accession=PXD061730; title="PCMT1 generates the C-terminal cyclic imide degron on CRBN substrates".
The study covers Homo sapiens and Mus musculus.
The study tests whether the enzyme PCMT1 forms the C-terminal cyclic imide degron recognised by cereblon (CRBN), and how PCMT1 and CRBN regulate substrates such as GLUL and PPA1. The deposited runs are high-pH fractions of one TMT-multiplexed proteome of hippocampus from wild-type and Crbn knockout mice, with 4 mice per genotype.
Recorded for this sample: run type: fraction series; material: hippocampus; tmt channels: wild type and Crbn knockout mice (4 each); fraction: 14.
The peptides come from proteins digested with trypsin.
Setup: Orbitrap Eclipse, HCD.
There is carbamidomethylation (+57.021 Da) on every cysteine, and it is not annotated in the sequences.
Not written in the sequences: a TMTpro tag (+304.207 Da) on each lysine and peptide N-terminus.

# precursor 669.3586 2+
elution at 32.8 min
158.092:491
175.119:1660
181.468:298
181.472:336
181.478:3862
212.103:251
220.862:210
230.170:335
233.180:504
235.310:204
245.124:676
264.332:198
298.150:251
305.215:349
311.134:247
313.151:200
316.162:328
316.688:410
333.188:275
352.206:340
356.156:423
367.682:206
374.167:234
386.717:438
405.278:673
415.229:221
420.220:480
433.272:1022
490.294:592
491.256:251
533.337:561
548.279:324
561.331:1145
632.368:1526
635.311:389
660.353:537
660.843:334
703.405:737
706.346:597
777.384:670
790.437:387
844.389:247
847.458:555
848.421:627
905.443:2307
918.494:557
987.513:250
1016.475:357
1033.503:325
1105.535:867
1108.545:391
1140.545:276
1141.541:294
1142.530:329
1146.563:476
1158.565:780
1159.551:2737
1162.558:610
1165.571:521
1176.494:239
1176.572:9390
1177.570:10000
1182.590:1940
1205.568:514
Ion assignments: {"905.443": "y11", "175.119": "y1", "632.368": "b4", "561.331": "b3", "433.272": "b1", "703.405": "b5", "245.124": "y2-NH3", "405.278": "a1", "777.384": "y9", "848.421": "y10", "706.346": "y8", "490.294": "b2", "533.337": "a3", "918.494": "b8", "847.458": "b7", "660.353": "p-H2O++", "158.092": "y1-NH3", "420.220": "y4", "1146.563": "b11-NH3", "635.311": "y7", "790.437": "b6", "305.215": "intact tag", "660.843": "p-NH3++", "316.162": "y3-NH3", "548.279": "y6", "333.188": "y3", "491.256": "y5", "987.513": "b9-H2O"}
Best candidate: QGAAASGASASR (0.99)
Molecular formula: C47[13C]7H93N17[15N]2O20
Calculated mass: 1336.7020 Da
Mass error: +0.5 ppm
Intensity explained: 33%
Cleavages seen: 10 of 11
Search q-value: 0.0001
Protein: DNA mismatch repair protein Msh6 (Msh6, P54276)
Position in protein: 30-41
Organism: Mus musculus
Residues whose order the peaks leave open: A10-S11